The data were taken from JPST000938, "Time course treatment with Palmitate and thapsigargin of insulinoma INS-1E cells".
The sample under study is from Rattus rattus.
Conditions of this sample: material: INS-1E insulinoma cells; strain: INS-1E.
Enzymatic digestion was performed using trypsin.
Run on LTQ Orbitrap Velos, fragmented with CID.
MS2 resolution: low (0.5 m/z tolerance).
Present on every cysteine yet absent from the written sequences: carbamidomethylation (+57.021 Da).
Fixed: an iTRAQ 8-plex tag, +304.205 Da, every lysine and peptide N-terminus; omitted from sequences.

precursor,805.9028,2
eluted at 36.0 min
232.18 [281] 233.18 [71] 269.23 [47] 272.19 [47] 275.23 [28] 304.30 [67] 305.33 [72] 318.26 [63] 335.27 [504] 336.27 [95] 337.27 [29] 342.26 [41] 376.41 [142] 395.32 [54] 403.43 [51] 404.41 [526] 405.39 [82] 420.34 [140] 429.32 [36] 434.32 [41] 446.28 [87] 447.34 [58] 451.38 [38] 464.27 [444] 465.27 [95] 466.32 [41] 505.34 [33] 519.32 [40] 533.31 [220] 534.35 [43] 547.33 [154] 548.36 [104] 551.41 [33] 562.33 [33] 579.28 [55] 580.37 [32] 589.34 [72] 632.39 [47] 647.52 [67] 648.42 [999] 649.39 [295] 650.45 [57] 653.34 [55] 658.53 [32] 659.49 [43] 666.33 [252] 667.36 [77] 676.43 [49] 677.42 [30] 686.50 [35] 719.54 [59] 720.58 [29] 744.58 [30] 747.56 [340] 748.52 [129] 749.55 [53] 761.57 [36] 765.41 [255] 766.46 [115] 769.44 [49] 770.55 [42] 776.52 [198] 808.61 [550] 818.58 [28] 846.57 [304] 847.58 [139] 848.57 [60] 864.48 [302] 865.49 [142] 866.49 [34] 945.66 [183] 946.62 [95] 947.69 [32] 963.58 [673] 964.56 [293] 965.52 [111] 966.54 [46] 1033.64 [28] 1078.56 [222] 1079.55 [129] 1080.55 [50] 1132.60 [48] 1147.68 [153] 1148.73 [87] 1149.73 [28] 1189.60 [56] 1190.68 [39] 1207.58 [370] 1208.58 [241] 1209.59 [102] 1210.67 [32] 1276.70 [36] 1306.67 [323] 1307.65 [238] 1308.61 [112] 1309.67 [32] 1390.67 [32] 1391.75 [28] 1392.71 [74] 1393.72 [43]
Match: VEDVVVSDECR (prob. 0.99)
Molecular formula: C59[13C]7H111N18[15N]O25S | Calculated mass: 1609.7924 Da | Matched intensity: 65% | Bonds covered: 9 of 10 | Protein match: Glucosamine 6-phosphate N-acetyltransferase (Gnpnat1, A6KDZ8) | Residues: 119-129
Identified fragments: 318.26: y(2)-NH3+, 335.27: y(2)+, 376.41: a(1)+, 404.41: b(1)+, 405.39: b(1)+ M+1, 446.28: y(3)-H2O+, 464.27: y(3)+, 465.27: y(3)+ M+1, 505.34: a(2)+, 533.31: b(2)+, 534.35: b(2)+ M+1, 562.33: y(4)-NH3+, 579.28: y(4)+, 648.42: b(3)+, 649.39: b(3)+ M+1, 666.33: y(5)+, 667.36: y(5)+ M+1, 719.54: a(4)+, 747.56: b(4)+, 748.52: b(4)+ M+1, 765.41: y(6)+, 766.46: y(6)+ M+1, 818.58: a(5)+, 846.57: b(5)+, 847.58: b(5)+ M+1, 864.48: y(7)+, 865.49: y(7)+ M+1, 945.66: b(6)+, 946.62: b(6)+ M+1, 963.58: y(8)+, 964.56: y(8)+ M+1, 1078.56: y(9)+, 1079.55: y(9)+ M+1, 1147.68: b(8)+, 1148.73: b(8)+ M+1, 1189.60: y(10)-H2O+, 1190.68: y(10)-H2O+ M+1, 1207.58: y(10)+, 1208.58: y(10)+ M+1, 1276.70: b(9)+